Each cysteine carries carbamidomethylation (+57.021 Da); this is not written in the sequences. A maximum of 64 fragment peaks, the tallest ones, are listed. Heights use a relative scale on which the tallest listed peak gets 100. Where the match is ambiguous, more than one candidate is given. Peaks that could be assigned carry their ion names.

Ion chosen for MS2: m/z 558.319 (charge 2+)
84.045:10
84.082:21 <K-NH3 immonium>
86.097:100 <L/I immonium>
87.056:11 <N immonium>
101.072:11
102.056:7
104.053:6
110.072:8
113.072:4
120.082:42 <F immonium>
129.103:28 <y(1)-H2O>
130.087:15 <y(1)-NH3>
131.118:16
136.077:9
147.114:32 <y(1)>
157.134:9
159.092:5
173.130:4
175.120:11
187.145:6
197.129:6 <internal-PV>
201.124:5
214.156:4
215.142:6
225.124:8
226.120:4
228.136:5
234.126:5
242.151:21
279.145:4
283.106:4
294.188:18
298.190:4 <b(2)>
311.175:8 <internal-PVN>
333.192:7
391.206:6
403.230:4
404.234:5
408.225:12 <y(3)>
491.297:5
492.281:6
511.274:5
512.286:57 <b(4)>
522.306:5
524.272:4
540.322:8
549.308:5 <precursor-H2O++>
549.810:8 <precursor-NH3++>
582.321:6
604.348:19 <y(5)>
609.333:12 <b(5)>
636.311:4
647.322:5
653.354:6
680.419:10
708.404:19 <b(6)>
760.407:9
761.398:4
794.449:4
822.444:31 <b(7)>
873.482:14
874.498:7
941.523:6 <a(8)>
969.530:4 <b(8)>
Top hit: (+27.99)-LRVDPVNFK (80%)

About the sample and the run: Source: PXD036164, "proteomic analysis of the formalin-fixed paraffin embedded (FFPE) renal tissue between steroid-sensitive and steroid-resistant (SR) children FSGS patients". This sample is of Homo sapiens origin. Sample details: material: kidney biopsy, formalin-fixed paraffin-embedded; clinical group: focal segmental glomerulosclerosis (children). Protease used: trypsin. Mass spectrometer Q Exactive HF, fragmentation HCD.